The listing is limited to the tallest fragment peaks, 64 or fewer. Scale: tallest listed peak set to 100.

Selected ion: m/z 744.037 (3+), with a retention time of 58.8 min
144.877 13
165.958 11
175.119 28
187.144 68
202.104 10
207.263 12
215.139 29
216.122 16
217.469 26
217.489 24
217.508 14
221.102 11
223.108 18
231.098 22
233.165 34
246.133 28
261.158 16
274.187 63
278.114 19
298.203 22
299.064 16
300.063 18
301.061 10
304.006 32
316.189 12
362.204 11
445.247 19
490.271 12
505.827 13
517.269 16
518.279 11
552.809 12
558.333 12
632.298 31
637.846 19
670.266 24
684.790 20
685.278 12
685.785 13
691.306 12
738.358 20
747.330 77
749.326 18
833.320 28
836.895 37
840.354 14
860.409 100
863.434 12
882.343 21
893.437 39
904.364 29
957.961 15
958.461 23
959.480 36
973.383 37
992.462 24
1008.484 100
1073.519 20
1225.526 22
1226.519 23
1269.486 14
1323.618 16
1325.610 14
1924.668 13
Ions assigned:
y(1) +R: 175.12
y(4) +AAQ: 445.25
y(5) +L: 558.33
y(16)++: 957.96
y(17)++ +T: 1008.48
b(2) +TL: 215.14
b(3) +T: 316.19
b(14)++: 836.90
b(15)++ +L: 893.44
a(2): 187.14
parent-NH3+++: 738.36
y(16)++ isotope: 958.46
Peptide: TLTEINENREDVEELAAQR (prob. 90%)
Formula: C91H152N28O37 | Calculated mass: 2229.0873 Da | Explained intensity: 26% | Backbone bonds with an ion: 5 of 18 | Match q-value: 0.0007 | From protein: Dynein, cytoplasmic 1, intermediate chain 2a-like isoform X1 (dync1i2b, A0A8M3B334) | Protein's organism: Danio rerio | Precursor neutral mass: 2229.089 Da | Residues whose order the peaks leave open: T1-L2, E4-E14, A16-Q18
Likely interfering peptide: M[+15.9949]HGVDNYASYNVLDDQDVR, 3+, precursor 743.00. Ions: y(2) 274.19, y(5) 632.30, b(6) 670.27, y(6) 747.33, b(7) 833.32, y(7) 860.41, b(8) 904.36, y(8) 959.48, y(9) 1073.52, y(11) 1323.62

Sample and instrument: Sample: Danio rerio. Sample conditions: material: photoreceptor outer segments (retina); genotype: wild type sibling; time: adult, 5 months; extract: sucrose gradient enriched outer segments. Cleaved with trypsin. Fragmentation was carried out by HCD, with Q Exactive HF as the instrument.